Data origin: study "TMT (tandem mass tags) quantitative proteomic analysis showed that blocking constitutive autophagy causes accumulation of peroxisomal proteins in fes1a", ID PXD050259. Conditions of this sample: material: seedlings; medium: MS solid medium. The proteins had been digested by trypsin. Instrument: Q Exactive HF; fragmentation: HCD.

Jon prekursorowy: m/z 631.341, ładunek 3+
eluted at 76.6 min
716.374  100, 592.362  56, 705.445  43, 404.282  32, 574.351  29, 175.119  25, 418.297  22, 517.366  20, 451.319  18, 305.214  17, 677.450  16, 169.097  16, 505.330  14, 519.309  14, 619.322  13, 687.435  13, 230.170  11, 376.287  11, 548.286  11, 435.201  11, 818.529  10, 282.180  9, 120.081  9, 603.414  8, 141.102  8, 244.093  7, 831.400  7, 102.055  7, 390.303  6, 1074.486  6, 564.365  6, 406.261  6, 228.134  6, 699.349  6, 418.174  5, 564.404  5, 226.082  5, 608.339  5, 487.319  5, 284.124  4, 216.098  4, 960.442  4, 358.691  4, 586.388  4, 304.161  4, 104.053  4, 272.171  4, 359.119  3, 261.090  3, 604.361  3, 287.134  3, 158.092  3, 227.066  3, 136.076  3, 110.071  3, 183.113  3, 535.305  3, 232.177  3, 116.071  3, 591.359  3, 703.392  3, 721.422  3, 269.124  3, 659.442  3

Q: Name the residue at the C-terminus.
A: Arginine, written R.

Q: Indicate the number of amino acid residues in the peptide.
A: 14 residues long.

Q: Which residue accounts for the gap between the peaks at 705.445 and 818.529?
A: The step is 113.084; leucine or isoleucine (L/I) has residue mass 113.084 and matches it.

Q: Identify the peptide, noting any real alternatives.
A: [TMTpro]-LSSLLNEDPAIMER
Reliability: 99%

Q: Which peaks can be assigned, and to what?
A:
  175.12 y1
  304.16 y2
  435.20 y3
  548.29 y4
  619.32 y5
  716.37 y6
  358.69 y6 2+
  831.40 y7
  960.44 y8
  1074.49 y9
  418.30 b1
  505.33 b2
  592.36 b3
  705.45 b4
  818.53 b5
  158.09 y1-NH3
  287.13 y2-NH3
  418.17 y3-NH3
  699.35 y6-NH3
  487.32 b2-H2O
  574.35 b3-H2O
  687.44 b4-H2O
  390.30 a1
  564.37 a3
  677.45 a4
  141.10 internal PA-CO
  169.10 internal PA
  216.10 internal NE-CO
  226.08 internal NE-H2O
  228.13 internal LN
  244.09 internal NE
  261.09 internal ME
  282.18 internal PAI
  284.12 internal DPA
  359.12 internal NED
  102.06 imm(E)
  104.05 imm(M)
  305.21 cleaved tag

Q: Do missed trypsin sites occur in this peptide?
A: Missed cleavages: none.

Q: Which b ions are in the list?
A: b1, b2, b3, b4 and b5.

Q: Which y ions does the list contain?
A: y1, y2, y3, y4, y5, y6, y7, y8 and y9.

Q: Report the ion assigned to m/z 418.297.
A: It is b1 at m/z 418.297: the first residue (L), charge 1+.